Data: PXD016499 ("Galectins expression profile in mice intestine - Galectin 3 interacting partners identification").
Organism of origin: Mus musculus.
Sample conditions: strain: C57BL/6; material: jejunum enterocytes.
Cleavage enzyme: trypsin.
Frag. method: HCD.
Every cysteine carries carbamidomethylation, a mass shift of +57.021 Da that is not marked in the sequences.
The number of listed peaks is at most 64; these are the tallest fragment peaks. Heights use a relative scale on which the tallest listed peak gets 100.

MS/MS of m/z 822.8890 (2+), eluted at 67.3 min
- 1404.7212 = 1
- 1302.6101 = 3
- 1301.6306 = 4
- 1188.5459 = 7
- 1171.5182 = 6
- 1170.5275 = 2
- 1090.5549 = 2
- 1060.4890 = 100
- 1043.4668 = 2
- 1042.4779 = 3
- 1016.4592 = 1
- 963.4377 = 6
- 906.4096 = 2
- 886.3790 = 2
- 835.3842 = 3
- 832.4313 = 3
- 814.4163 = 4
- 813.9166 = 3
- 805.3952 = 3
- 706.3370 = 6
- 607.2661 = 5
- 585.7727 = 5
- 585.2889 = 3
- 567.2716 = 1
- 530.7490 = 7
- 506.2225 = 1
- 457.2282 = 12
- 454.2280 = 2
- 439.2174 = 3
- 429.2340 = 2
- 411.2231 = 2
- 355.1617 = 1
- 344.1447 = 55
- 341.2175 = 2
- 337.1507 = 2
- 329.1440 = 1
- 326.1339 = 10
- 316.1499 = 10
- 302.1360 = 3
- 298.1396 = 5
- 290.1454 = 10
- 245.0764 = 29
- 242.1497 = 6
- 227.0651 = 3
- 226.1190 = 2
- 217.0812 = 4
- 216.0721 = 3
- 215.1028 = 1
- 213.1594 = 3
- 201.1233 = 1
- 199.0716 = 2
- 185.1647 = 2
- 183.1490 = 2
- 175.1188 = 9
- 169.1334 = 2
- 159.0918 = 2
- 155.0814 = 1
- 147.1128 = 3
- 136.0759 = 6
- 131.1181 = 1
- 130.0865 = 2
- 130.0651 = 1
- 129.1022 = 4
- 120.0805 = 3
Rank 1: (ac)-SDVLQPGAEVTTDDR
Est. probability: 85%
Formula: C67H109N19O29
Calculated monoisotopic mass: 1643.7639 Da
Explained intensity: 84%
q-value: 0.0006
Protein: SEC24 homolog C, COPII coat complex component (Sec24c, G3X972)
Protein positions: 916-930
Taxon: Mus musculus
Neutral mass: 1643.763 Da
Annotation: y1 = 175.1188; y2 = 290.1454; y4 = 506.2225; y5 = 607.2661; y6 = 706.3370; y7 = 835.3842; y8 = 906.4096; y9 = 963.4377; y10 = 1060.4890; y10 2+ = 530.7490; y11 = 1188.5459; y12 = 1301.6306; b2 = 245.0764; b3 = 344.1447; b4 = 457.2282; b5 = 585.2889; y10-H2O = 1042.4779; y10-NH3 = 1043.4668; y11-H2O = 1170.5275; y11-NH3 = 1171.5182; y11-H2O 2+ = 585.7727; b2-H2O = 227.0651; b3-H2O = 326.1339; b4-H2O = 439.2174; b5-H2O = 567.2716; a2 = 217.0812; a3 = 316.1499; a4 = 429.2340; internal PG = 155.0814; internal VL-CO = 185.1647; internal VT = 201.1233; internal VL = 213.1594; internal DV = 215.1028; internal QP = 226.1190; internal LQ = 242.1497; internal VLQ = 341.2175; internal PGAE = 355.1617; internal PGAEV = 454.2280